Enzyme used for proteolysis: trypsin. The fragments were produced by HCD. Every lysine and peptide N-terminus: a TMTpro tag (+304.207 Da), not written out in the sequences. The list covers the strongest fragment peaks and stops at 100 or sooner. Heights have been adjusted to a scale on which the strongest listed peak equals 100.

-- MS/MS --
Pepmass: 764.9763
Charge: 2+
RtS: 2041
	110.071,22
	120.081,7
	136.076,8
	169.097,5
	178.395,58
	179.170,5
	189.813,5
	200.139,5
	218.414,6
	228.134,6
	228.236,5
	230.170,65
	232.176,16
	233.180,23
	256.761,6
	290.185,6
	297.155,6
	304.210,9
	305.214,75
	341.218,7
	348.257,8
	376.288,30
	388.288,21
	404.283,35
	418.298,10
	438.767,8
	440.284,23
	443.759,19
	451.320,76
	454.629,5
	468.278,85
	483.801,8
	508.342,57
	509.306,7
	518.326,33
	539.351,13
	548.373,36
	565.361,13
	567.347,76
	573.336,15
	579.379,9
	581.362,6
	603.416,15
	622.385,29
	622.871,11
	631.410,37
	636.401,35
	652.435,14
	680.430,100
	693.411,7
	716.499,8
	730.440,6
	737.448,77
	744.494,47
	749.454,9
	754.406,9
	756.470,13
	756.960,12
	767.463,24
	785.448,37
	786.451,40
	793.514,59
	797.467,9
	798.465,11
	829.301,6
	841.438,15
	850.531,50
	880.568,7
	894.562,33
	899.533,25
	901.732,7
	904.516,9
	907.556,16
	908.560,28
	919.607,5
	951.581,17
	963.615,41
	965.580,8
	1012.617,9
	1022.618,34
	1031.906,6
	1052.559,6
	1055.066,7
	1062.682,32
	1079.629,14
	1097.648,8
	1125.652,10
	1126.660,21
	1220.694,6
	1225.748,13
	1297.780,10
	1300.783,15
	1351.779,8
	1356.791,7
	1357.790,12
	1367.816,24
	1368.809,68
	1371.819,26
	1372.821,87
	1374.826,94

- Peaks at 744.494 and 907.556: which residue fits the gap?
  Measured gap 163.062 versus residue mass 163.063: a match to tyrosine (Y).

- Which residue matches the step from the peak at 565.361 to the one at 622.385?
  The difference is 57.024, which corresponds to glycine (G), residue mass 57.021.

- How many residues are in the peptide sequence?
  8 amino acid residues.

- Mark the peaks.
  136.076 (Imm-Y); 305.214 (tag ion); 376.288 (a(1)); 404.283 (b(1)); 451.320 (y(1)); 518.326 (b(2)); 565.361 (y(2)); 603.416 (a(3)); 622.385 (y(3)); 631.410 (b(3)); 716.499 (a(4)); 744.494 (b(4)); 785.448 (y(4)); 907.556 (b(5)); 1125.652 (y(7))

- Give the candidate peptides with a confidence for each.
  VNLLYGNK
Confidence: 0.90
Other possibilities: nothing close
Another precursor seems to contribute: YVLITGAGK [z=2] - 508.342 (y(2)); 567.347 (b(2)); 579.379 (y(3)); 636.401 (y(4)); 680.430 (b(3)); 737.448 (y(5)); 793.514 (b(4)); 850.531 (y(6)); 894.562 (b(5)); 951.581 (b(6)); 963.615 (y(7)); 1022.618 (b(7)); 1062.682 (y(8))